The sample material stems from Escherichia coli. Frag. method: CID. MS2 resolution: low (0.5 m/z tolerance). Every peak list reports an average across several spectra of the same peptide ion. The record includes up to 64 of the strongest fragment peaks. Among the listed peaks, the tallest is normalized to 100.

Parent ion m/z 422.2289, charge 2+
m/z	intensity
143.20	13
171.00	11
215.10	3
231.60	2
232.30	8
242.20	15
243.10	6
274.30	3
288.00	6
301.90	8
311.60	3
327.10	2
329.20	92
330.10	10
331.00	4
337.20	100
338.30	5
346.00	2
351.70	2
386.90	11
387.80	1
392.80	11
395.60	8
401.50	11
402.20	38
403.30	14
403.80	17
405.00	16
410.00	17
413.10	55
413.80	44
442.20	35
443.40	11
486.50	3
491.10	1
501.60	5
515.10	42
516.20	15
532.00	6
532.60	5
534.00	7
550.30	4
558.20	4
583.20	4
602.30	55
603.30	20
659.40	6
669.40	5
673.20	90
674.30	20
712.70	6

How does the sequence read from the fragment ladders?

For precursor m/z 422.2289 and charge 2+: neutral mass 842.443 Da.

y ions, from the C-terminus, starting at water plus a proton (19.018):
y2 232.30: +213.28 = maybe G + R, or N + V; order not shown
y3 329.20: +96.90 = P
y4 442.20: +113.00 = L/I
y ion 602.30: +160.10 = maybe C + G; order not shown
y ion 673.20: +70.90 = A
Step from the last y ion to MH+: 170.25 = maybe A + V, or G + L/I; order not shown

b ladder (N-terminus first), start = proton (1.007):
b2 171.00: +169.99 = maybe A + V, or G + L/I; order not shown
b3 242.20: +71.20 = A
b ion 402.20: +160.00 = maybe C + G; order not shown
b ion 515.10: +112.90 = L/I
b ion 669.40: +154.30 = maybe G + P; order not shown
Whole peptide (MH+, less water) minus the last b ion: 156.04 = R

Given the precursor mass, the b ion at 669.40 and the y ion at 232.30 break bonds that are 57.24 apart: G

From these steps alone: <gap 169.99>A<gap 160.00>LPGR. L is written for L/I.

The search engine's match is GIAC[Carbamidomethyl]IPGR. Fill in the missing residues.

GI weighs 170.106, for the gap of 169.99.
C[Carbamidomethyl] weighs 160.031, for the gap of 160.00.
Whole peptide: calculated 842.443 Da, measured 842.443.

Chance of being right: 0.99
Assigned peaks:
232.30: y2
329.20: y3
442.20: y4
602.30: y5
301.90: y5^2
673.20: y6
337.20: y6^2
171.00: b2
242.20: b3
402.20: b4
515.10: b5
669.40: b7
215.10: y2-17
143.20: a2
413.10: precursor-18^2
403.30: b4+i
443.40: y4+i
516.20: b5+i
603.30: y5+i
674.30: y6+i